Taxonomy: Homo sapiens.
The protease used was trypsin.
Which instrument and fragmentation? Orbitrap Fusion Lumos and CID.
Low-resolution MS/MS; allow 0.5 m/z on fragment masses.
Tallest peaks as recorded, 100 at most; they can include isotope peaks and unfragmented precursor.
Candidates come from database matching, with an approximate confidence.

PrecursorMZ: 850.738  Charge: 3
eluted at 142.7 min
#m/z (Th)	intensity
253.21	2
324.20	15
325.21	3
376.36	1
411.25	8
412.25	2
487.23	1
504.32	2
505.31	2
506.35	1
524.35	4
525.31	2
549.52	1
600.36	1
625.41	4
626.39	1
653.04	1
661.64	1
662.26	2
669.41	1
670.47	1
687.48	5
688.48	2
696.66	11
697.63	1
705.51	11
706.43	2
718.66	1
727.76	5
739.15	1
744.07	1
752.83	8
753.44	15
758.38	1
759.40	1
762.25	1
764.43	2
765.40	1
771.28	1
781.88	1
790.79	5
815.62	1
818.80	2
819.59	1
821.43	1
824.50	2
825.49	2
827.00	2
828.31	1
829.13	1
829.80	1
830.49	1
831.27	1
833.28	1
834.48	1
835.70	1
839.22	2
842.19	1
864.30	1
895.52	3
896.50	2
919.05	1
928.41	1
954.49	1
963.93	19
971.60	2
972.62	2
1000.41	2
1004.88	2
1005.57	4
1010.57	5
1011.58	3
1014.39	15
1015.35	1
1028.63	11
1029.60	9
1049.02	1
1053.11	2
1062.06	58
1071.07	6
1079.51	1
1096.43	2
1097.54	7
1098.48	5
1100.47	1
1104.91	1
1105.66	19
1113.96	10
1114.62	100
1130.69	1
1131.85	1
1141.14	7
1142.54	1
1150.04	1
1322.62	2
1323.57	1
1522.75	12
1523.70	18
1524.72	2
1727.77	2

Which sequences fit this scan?
[+229.1629]-C[+57.0215]NPYMDSPQSIGFQATISAPH - very strong, 99%

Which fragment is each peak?
324.20 = y(3) | 411.25 = y(4) | 412.25 = y(4) 13C | 524.35 = y(5) | 525.31 = y(5) 13C | 625.41 = y(6) | 626.39 = y(6) 13C | 705.51 = b(10)^2 | 727.76 = y(14)^2 | 752.83 = b(11)-H2O^2 | 824.50 = y(8) | 895.52 = b(5) | 896.50 = b(5) 13C | 963.93 = b(15)^2 | 1014.39 = b(16)^2 | 1028.63 = y(10) | 1029.60 = y(10) 13C | 1097.54 = b(7) | 1098.48 = b(7) 13C | 1113.96 = b(18)^2 | 1522.75 = b(11)

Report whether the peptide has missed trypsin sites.
No missed sites.